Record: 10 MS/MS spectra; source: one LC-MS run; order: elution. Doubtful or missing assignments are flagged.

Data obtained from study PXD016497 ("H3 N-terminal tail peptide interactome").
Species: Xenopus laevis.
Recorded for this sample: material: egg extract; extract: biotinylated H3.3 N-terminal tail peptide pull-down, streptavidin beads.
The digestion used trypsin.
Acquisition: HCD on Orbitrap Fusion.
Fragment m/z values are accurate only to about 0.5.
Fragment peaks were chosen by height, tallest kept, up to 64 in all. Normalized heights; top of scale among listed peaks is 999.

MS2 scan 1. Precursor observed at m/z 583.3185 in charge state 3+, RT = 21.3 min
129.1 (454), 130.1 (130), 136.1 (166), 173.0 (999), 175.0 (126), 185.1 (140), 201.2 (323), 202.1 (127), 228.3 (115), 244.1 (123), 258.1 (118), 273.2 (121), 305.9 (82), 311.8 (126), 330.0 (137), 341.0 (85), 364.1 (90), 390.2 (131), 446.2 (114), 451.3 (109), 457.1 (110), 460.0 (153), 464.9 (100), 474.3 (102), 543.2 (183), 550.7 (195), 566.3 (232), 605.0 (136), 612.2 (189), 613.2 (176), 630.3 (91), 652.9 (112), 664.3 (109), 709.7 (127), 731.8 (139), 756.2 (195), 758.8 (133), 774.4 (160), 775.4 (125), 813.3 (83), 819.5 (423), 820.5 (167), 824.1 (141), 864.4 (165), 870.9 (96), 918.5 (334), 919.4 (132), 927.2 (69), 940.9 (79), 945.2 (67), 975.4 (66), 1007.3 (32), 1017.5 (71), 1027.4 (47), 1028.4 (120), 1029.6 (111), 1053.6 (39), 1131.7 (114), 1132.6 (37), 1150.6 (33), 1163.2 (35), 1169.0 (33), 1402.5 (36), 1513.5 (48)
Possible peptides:
1. TVEGTENVVSSTGIVKK (prob. 0.50)
2. TVEGTENVVSSTGLVKK (prob. 0.50)
Leucine and isoleucine cannot be told apart here.
Explained peaks (best match):
129.1 454 y1-H2O
130.1 130 ?
136.1 166 ?
173.0 999 a2
175.0 126 ?
185.1 140 ?
201.2 323 b2
202.1 127 ?
228.3 115 ?
244.1 123 y4++
258.1 118 y2-NH3
273.2 121 ?
305.9 82 ?
311.8 126 ?
330.0 137 b3
341.0 85 ?
364.1 90 ?
390.2 131 ?
446.2 114 ?
451.3 109 ?
457.1 110 ?
460.0 153 y9++
464.9 100 ?
474.3 102 ?
543.2 183 b11-H2O++
550.7 195 ?
566.3 232 y11++
605.0 136 ?
612.2 189 ?
613.2 176 ?
630.3 91 ?
652.9 112 ?
664.3 109 ?
709.7 127 y14++
731.8 139 ?
756.2 195 ?
758.8 133 ?
774.4 160 y15++
775.4 125 ?
813.3 83 ?
819.5 423 y8
820.5 167 y8 M+1
824.1 141 y16++
864.4 165 ?
870.9 96 ?
918.5 334 y9
919.4 132 y9 M+1
927.2 69 ?
940.9 79 ?
945.2 67 ?
975.4 66 ?
1007.3 32 ?
1017.5 71 y10
1027.4 47 ?
1028.4 120 ?
1029.6 111 ?
1053.6 39 ?
1131.7 114 y11
1132.6 37 y11 M+1
1150.6 33 ?
1163.2 35 ?
1169.0 33 ?
1402.5 36 ?
1513.5 48 ?

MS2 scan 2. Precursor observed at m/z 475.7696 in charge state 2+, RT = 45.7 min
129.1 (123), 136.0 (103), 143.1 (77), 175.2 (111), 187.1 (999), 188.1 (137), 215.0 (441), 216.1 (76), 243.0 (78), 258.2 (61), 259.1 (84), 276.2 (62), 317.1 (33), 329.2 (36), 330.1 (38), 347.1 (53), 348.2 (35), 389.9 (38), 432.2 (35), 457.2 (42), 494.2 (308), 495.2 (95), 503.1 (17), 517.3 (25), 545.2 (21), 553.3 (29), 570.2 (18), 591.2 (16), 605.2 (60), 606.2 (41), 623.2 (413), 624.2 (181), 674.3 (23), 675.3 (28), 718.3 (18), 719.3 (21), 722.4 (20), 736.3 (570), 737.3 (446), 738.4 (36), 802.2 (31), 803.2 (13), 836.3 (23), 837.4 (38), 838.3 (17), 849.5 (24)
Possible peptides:
1. TLIEFATR (prob. 0.99)
Matched intensity: 69%
Taxon: Xenopus laevis
Explained peaks:
129.1 123 ?
136.0 103 ?
143.1 77 ?
175.2 111 y1
187.1 999 a2
188.1 137 ?
215.0 441 b2
216.1 76 ?
243.0 78 ?
258.2 61 ?
259.1 84 y2-NH3
276.2 62 y2
317.1 33 ?
329.2 36 y3-H2O
330.1 38 y3-NH3
347.1 53 y3
348.2 35 ?
389.9 38 ?
432.2 35 ?
457.2 42 b4
494.2 308 y4
495.2 95 y4 M+1
503.1 17 ?
517.3 25 ?
545.2 21 ?
553.3 29 ?
570.2 18 ?
591.2 16 ?
605.2 60 y5-H2O
606.2 41 ?
623.2 413 y5
624.2 181 y5 M+1
674.3 23 ?
675.3 28 b6
718.3 18 y6-H2O
719.3 21 y6-NH3
722.4 20 ?
736.3 570 y6
737.3 446 ?
738.4 36 ?
802.2 31 ?
803.2 13 ?
836.3 23 ?
837.4 38 ?
838.3 17 ?
849.5 24 y7

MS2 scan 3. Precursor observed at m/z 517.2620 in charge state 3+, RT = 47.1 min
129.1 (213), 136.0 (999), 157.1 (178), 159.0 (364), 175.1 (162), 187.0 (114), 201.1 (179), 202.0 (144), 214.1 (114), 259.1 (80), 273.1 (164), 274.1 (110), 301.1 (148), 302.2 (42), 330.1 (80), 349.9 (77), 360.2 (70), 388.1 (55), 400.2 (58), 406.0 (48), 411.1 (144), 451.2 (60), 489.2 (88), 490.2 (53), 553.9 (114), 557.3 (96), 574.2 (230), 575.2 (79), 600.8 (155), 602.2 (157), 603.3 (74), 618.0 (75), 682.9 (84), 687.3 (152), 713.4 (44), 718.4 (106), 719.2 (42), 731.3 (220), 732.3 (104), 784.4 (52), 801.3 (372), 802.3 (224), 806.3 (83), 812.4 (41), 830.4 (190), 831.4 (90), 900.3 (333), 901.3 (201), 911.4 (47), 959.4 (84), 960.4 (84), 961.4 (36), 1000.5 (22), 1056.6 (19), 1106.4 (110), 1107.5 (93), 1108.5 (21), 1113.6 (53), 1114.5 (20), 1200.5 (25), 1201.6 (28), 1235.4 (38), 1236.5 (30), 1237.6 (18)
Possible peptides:
1. DAYSGGVVNLYHVR (prob. 0.99)
Matched intensity: 61%
Explained peaks:
129.1 213 ?
136.0 999 immonium Y
157.1 178 y1-H2O
159.0 364 a2
175.1 162 y1
187.0 114 b2
201.1 179 ?
202.0 144 ?
214.1 114 ?
259.1 80 ?
273.1 164 ?
274.1 110 y2
301.1 148 y7+++
302.2 42 ?
330.1 80 ?
349.9 77 b3
360.2 70 ?
388.1 55 ?
400.2 58 ?
406.0 48 ?
411.1 144 y3
451.2 60 y7++
489.2 88 b10++
490.2 53 ?
553.9 114 ?
557.3 96 y10++ or y4-NH3
574.2 230 y4
575.2 79 y4 M+1
600.8 155 y11++
602.2 157 ?
603.3 74 ?
618.0 75 ?
682.9 84 ?
687.3 152 y5
713.4 44 ?
718.4 106 ?
719.2 42 ?
731.3 220 b8-H2O
732.3 104 b8-H2O M+1
784.4 52 y6-NH3
801.3 372 y6
802.3 224 y6 M+1
806.3 83 ?
812.4 41 ?
830.4 190 ?
831.4 90 ?
900.3 333 y7
901.3 201 y7 M+1
911.4 47 ?
959.4 84 ?
960.4 84 ?
961.4 36 ?
1000.5 22 ?
1056.6 19 y9
1106.4 110 ?
1107.5 93 ?
1108.5 21 ?
1113.6 53 y10
1114.5 20 y10 M+1
1200.5 25 y11
1201.6 28 ?
1235.4 38 ?
1236.5 30 ?
1237.6 18 ?

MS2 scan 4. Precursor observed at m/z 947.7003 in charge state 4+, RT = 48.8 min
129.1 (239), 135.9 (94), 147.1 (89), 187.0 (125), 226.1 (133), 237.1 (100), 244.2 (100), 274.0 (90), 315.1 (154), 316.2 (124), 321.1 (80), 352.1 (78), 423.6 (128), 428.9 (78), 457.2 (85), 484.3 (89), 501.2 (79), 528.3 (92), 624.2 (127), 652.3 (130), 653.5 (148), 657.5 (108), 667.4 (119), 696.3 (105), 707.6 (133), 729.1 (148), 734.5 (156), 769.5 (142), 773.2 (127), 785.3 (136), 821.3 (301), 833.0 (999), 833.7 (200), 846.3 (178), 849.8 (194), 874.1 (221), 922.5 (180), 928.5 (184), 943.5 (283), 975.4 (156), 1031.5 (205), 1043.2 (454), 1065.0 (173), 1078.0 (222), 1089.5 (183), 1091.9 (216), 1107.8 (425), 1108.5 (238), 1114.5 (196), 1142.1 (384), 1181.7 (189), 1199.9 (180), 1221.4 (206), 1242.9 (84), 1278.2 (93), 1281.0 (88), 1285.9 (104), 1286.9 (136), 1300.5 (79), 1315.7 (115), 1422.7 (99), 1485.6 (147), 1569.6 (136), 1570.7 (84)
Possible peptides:
1. KQGEESGSAQDTENLEGETVEFQEDKTPAPLQPAK (prob. 0.90)
Matched intensity: 30%
Taxon: Xenopus laevis
Explained peaks:
129.1 239 b2++ or y1-H2O
135.9 94 ?
147.1 89 y1
187.0 125 ?
226.1 133 ?
237.1 100 ?
244.2 100 ?
274.0 90 ?
315.1 154 y3
316.2 124 ?
321.1 80 b6-H2O++
352.1 78 ?
423.6 128 ?
428.9 78 ?
457.2 85 ?
484.3 89 ?
501.2 79 ?
528.3 92 ?
624.2 127 ?
652.3 130 ?
653.5 148 ?
657.5 108 ?
667.4 119 ?
696.3 105 ?
707.6 133 ?
729.1 148 ?
734.5 156 ?
769.5 142 ?
773.2 127 ?
785.3 136 b8-H2O or y14++
821.3 301 y8
833.0 999 ?
833.7 200 ?
846.3 178 a9
849.8 194 y15++
874.1 221 b9
922.5 180 y9
928.5 184 ?
943.5 283 ?
975.4 156 ?
1031.5 205 ?
1043.2 454 y19++
1065.0 173 ?
1078.0 222 ?
1089.5 183 ?
1091.9 216 ?
1107.8 425 y20++
1108.5 238 ?
1114.5 196 ?
1142.1 384 ?
1181.7 189 ?
1199.9 180 ?
1221.4 206 y22++
1242.9 84 ?
1278.2 93 ?
1281.0 88 ?
1285.9 104 y23++
1286.9 136 ?
1300.5 79 ?
1315.7 115 ?
1422.7 99 y13
1485.6 147 ?
1569.6 136 y14
1570.7 84 y14 M+1

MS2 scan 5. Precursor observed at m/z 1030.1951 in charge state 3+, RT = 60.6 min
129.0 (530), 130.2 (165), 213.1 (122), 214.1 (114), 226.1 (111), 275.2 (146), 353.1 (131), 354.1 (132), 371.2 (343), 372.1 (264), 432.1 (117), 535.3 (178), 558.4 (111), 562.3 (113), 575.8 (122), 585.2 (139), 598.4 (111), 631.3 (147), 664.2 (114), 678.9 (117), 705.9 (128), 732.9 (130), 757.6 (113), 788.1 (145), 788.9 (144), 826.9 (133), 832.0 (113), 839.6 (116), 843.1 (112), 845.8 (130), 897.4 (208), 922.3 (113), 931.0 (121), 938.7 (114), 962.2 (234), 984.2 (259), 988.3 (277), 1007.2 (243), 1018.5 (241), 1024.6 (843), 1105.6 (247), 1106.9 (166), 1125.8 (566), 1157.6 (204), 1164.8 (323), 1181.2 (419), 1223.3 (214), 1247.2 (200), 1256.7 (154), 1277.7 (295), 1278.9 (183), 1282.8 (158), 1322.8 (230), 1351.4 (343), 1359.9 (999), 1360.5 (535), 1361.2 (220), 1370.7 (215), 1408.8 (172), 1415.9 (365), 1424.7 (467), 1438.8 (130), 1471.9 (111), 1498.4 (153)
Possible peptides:
1. KIEPELESDATITSHDSSTNGLIDFIKK (prob. 0.90)
Matched intensity: 39%
Taxon: Xenopus laevis
Explained peaks:
129.0 530 y1-H2O
130.2 165 ?
213.1 122 ?
214.1 114 ?
226.1 111 ?
275.2 146 y2
353.1 131 ?
354.1 132 ?
371.2 343 b3
372.1 264 ?
432.1 117 ?
535.3 178 y4
558.4 111 ?
562.3 113 ?
575.8 122 ?
585.2 139 ?
598.4 111 ?
631.3 147 ?
664.2 114 b12++
678.9 117 ?
705.9 128 ?
732.9 130 ?
757.6 113 ?
788.1 145 y14++
788.9 144 ?
826.9 133 ?
832.0 113 ?
839.6 116 b7
843.1 112 ?
845.8 130 ?
897.4 208 ?
922.3 113 ?
931.0 121 ?
938.7 114 y17++
962.2 234 b18-H2O++
984.2 259 ?
988.3 277 ?
1007.2 243 ?
1018.5 241 ?
1024.6 843 ?
1105.6 247 ?
1106.9 166 b21++
1125.8 566 y21++
1157.6 204 ?
1164.8 323 ?
1181.2 419 y22-H2O++
1223.3 214 ?
1247.2 200 ?
1256.7 154 ?
1277.7 295 b24++
1278.9 183 ?
1282.8 158 ?
1322.8 230 y12
1351.4 343 b25++
1359.9 999 y25++
1360.5 535 ?
1361.2 220 ?
1370.7 215 ?
1408.8 172 ?
1415.9 365 ?
1424.7 467 y26++
1438.8 130 ?
1471.9 111 b27++ or y27-H2O++
1498.4 153 ?

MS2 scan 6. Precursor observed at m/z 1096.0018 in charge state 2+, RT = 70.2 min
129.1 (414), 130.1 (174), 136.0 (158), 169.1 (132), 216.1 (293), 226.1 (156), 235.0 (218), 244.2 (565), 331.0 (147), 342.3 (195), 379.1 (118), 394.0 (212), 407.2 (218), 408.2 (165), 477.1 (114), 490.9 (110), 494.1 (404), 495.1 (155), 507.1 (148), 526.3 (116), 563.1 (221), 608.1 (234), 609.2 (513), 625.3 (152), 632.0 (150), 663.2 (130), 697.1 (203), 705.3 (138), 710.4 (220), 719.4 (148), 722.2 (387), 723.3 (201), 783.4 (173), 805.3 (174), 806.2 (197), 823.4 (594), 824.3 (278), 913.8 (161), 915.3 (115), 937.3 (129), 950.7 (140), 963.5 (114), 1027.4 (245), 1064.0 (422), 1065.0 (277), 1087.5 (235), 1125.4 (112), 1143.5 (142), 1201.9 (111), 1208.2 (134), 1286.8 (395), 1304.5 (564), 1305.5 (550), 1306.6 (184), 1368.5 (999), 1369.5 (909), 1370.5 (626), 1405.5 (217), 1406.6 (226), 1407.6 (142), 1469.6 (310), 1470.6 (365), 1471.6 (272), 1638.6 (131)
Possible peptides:
1. SKYDDITPEDIMSAAM[Oxidation]YPK (prob. 0.99)
Matched intensity: 47%
Taxon: Xenopus laevis
Explained peaks:
129.1 414 y1-H2O
130.1 174 ?
136.0 158 immonium Y
169.1 132 ?
216.1 293 b2
226.1 156 y2-H2O
235.0 218 ?
244.2 565 y2
331.0 147 ?
342.3 195 ?
379.1 118 b3
394.0 212 ?
407.2 218 y3
408.2 165 ?
477.1 114 b4-NH3
490.9 110 ?
494.1 404 b4
495.1 155 b4 M+1
507.1 148 ?
526.3 116 ?
563.1 221 ?
608.1 234 ?
609.2 513 b5
625.3 152 y5
632.0 150 ?
663.2 130 ?
697.1 203 ?
705.3 138 ?
710.4 220 ?
719.4 148 ?
722.2 387 b6
723.3 201 b6 M+1
783.4 173 y7
805.3 174 b7-H2O
806.2 197 b7-NH3
823.4 594 b7
824.3 278 b7 M+1
913.8 161 ?
915.3 115 ?
937.3 129 ?
950.7 140 ?
963.5 114 ?
1027.4 245 y9
1064.0 422 ?
1065.0 277 ?
1087.5 235 ?
1125.4 112 y10-NH3
1143.5 142 ?
1201.9 111 ?
1208.2 134 ?
1286.8 395 ?
1304.5 564 ?
1305.5 550 ?
1306.6 184 ?
1368.5 999 y12
1369.5 909 y12 M+1
1370.5 626 ?
1405.5 217 ?
1406.6 226 ?
1407.6 142 ?
1469.6 310 y13
1470.6 365 ?
1471.6 272 ?
1638.6 131 ?

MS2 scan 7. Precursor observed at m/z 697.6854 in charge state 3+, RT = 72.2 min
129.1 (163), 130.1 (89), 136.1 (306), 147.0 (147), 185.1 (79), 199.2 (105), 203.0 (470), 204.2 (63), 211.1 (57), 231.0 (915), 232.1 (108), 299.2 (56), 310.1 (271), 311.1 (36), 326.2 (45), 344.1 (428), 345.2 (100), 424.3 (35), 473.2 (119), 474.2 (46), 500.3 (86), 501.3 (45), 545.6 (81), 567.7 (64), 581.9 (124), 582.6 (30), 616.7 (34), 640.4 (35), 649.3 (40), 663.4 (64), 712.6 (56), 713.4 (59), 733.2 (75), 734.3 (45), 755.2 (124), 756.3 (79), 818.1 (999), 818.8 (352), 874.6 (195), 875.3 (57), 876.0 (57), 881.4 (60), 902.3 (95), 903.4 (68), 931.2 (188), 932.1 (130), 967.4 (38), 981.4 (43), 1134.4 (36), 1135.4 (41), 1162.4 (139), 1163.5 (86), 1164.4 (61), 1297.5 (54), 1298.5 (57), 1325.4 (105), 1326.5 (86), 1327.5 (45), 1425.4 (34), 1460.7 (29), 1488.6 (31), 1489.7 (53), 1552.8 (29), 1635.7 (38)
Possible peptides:
1. TELLPLSGREDFPYYYK (prob. 0.99)
Matched intensity: 59%
Taxon: Xenopus laevis
Explained peaks:
129.1 163 y1-H2O
130.1 89 ?
136.1 306 immonium Y
147.0 147 y1
185.1 79 ?
199.2 105 ?
203.0 470 a2
204.2 63 ?
211.1 57 ?
231.0 915 b2
232.1 108 ?
299.2 56 ?
310.1 271 y2
311.1 36 ?
326.2 45 b3-H2O
344.1 428 b3
345.2 100 ?
424.3 35 ?
473.2 119 y3
474.2 46 y3 M+1
500.3 86 ?
501.3 45 ?
545.6 81 y13+++
567.7 64 ?
581.9 124 ?
582.6 30 ?
616.7 34 ?
640.4 35 ?
649.3 40 b6-H2O
663.4 64 ?
712.6 56 y11++
713.4 59 ?
733.2 75 y5
734.3 45 y5 M+1
755.2 124 ?
756.3 79 ?
818.1 999 y13++
818.8 352 ?
874.6 195 y14++
875.3 57 ?
876.0 57 ?
881.4 60 ?
902.3 95 ?
903.4 68 ?
931.2 188 y15++
932.1 130 ?
967.4 38 b9
981.4 43 ?
1134.4 36 ?
1135.4 41 ?
1162.4 139 ?
1163.5 86 ?
1164.4 61 ?
1297.5 54 ?
1298.5 57 ?
1325.4 105 ?
1326.5 86 ?
1327.5 45 ?
1425.4 34 ?
1460.7 29 ?
1488.6 31 ?
1489.7 53 ?
1552.8 29 ?
1635.7 38 ?

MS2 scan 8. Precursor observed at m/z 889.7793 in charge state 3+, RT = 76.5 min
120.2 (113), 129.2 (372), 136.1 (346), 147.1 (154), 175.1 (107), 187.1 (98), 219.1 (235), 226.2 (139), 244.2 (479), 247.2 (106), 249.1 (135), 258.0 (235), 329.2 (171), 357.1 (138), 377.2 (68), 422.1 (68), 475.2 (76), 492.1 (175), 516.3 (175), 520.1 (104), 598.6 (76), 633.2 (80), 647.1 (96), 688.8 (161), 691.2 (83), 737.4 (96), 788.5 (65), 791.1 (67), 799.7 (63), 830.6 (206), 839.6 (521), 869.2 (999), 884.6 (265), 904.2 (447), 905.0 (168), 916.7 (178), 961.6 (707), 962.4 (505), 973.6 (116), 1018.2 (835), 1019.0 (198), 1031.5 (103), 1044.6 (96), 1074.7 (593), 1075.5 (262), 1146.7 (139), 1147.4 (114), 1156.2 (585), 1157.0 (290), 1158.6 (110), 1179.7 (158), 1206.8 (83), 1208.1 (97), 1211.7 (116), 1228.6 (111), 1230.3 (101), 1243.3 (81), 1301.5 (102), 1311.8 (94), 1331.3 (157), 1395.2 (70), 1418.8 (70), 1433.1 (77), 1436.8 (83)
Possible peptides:
1. AADVYLIDEPSAYLDSEQRLTAAR (prob. 0.99)
Matched intensity: 45%
Explained peaks:
120.2 113 ?
129.2 372 ?
136.1 346 immonium Y
147.1 154 ?
175.1 107 y1
187.1 98 ?
219.1 235 ?
226.2 139 ?
244.2 479 ?
247.2 106 ?
249.1 135 ?
258.0 235 b3
329.2 171 a4
357.1 138 b4
377.2 68 ?
422.1 68 ?
475.2 76 y12+++
492.1 175 a5
516.3 175 y9++
520.1 104 b5
598.6 76 ?
633.2 80 b6
647.1 96 ?
688.8 161 ?
691.2 83 ?
737.4 96 ?
788.5 65 ?
791.1 67 y14++
799.7 63 ?
830.6 206 y15-H2O++
839.6 521 y15++
869.2 999 ?
884.6 265 ?
904.2 447 y16++
905.0 168 ?
916.7 178 ?
961.6 707 y17++
962.4 505 ?
973.6 116 ?
1018.2 835 y18++
1019.0 198 ?
1031.5 103 y9
1044.6 96 ?
1074.7 593 y19++
1075.5 262 ?
1146.7 139 y10
1147.4 114 ?
1156.2 585 y20++
1157.0 290 ?
1158.6 110 ?
1179.7 158 ?
1206.8 83 ?
1208.1 97 ?
1211.7 116 b22++
1228.6 111 ?
1230.3 101 ?
1243.3 81 ?
1301.5 102 ?
1311.8 94 ?
1331.3 157 ?
1395.2 70 ?
1418.8 70 ?
1433.1 77 ?
1436.8 83 ?

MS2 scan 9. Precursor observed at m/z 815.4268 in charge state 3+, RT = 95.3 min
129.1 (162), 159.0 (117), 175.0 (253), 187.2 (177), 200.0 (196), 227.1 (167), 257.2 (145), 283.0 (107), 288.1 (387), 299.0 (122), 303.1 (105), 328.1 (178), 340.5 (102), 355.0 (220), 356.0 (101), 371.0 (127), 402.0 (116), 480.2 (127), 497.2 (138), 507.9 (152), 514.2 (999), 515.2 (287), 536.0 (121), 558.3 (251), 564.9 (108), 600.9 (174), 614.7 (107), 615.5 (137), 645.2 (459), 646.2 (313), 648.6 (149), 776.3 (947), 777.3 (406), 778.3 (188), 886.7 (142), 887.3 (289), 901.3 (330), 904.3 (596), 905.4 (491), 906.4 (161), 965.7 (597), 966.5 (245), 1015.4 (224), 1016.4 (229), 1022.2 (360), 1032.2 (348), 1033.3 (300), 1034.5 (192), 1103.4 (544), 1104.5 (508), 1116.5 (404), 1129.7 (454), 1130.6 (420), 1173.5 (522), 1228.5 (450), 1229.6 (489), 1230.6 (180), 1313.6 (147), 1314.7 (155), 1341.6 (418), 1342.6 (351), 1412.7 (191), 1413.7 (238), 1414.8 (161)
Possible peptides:
1. VSNTLESRLDLIAQQMMPEIR (prob. 0.99)
Matched intensity: 55%
Taxon: Xenopus laevis
Explained peaks:
129.1 162 ?
159.0 117 a2
175.0 253 y1
187.2 177 ?
200.0 196 ?
227.1 167 ?
257.2 145 ?
283.0 107 b3-H2O
288.1 387 y2
299.0 122 ?
303.1 105 ?
328.1 178 ?
340.5 102 ?
355.0 220 ?
356.0 101 ?
371.0 127 ?
402.0 116 b4
480.2 127 ?
497.2 138 b5-H2O or y4-NH3
507.9 152 ?
514.2 999 y4
515.2 287 ?
536.0 121 ?
558.3 251 b10++
564.9 108 ?
600.9 174 ?
614.7 107 b11++
615.5 137 ?
645.2 459 y5
646.2 313 ?
648.6 149 ?
776.3 947 y6
777.3 406 y6 M+1
778.3 188 ?
886.7 142 ?
887.3 289 b8
901.3 330 y15++
904.3 596 y7
905.4 491 ?
906.4 161 ?
965.7 597 y16++ or b17++
966.5 245 ?
1015.4 224 y8-NH3
1016.4 229 ?
1022.2 360 y17++
1032.2 348 y8
1033.3 300 ?
1034.5 192 ?
1103.4 544 y9
1104.5 508 ?
1116.5 404 ?
1129.7 454 y19++
1130.6 420 ?
1173.5 522 y20++
1228.5 450 b11
1229.6 489 ?
1230.6 180 ?
1313.6 147 ?
1314.7 155 ?
1341.6 418 b12
1342.6 351 b12 M+1
1412.7 191 b13
1413.7 238 ?
1414.8 161 ?

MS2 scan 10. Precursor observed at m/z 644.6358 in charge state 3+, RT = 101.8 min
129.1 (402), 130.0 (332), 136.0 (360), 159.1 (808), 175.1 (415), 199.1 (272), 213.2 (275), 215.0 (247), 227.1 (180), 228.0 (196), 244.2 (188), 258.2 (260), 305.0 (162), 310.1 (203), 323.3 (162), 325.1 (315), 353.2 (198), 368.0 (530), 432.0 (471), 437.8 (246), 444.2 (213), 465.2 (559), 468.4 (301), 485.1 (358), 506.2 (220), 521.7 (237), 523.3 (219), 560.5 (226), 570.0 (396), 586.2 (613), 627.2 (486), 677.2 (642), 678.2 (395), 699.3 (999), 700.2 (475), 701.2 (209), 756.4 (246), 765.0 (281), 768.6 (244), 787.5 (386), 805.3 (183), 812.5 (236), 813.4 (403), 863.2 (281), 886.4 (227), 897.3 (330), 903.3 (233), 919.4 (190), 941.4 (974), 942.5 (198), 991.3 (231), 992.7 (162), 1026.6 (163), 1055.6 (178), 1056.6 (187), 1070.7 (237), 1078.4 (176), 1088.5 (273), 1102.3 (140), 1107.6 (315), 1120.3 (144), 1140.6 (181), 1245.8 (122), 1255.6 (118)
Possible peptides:
1. HDDPPDWQEILTYFR (prob. 0.99)
Matched intensity: 45%
Taxon: Xenopus laevis
Explained peaks:
129.1 402 ?
130.0 332 ?
136.0 360 immonium Y
159.1 808 immonium W
175.1 415 y1
199.1 272 ?
213.2 275 ?
215.0 247 ?
227.1 180 ?
228.0 196 ?
244.2 188 ?
258.2 260 ?
305.0 162 y2-NH3
310.1 203 ?
323.3 162 ?
325.1 315 ?
353.2 198 ?
368.0 530 b3
432.0 471 b7++
437.8 246 ?
444.2 213 ?
465.2 559 b4
468.4 301 ?
485.1 358 y3
506.2 220 ?
521.7 237 ?
523.3 219 ?
560.5 226 b9++
570.0 396 ?
586.2 613 y4
627.2 486 ?
677.2 642 b6
678.2 395 ?
699.3 999 y5
700.2 475 y5 M+1
701.2 209 ?
756.4 246 ?
765.0 281 ?
768.6 244 ?
787.5 386 ?
805.3 183 ?
812.5 236 y6
813.4 403 ?
863.2 281 b7
886.4 227 ?
897.3 330 ?
903.3 233 ?
919.4 190 ?
941.4 974 y7
942.5 198 y7 M+1
991.3 231 b8
992.7 162 ?
1026.6 163 ?
1055.6 178 ?
1056.6 187 ?
1070.7 237 ?
1078.4 176 ?
1088.5 273 ?
1102.3 140 b9-H2O
1107.6 315 ?
1120.3 144 b9
1140.6 181 ?
1245.8 122 ?
1255.6 118 y9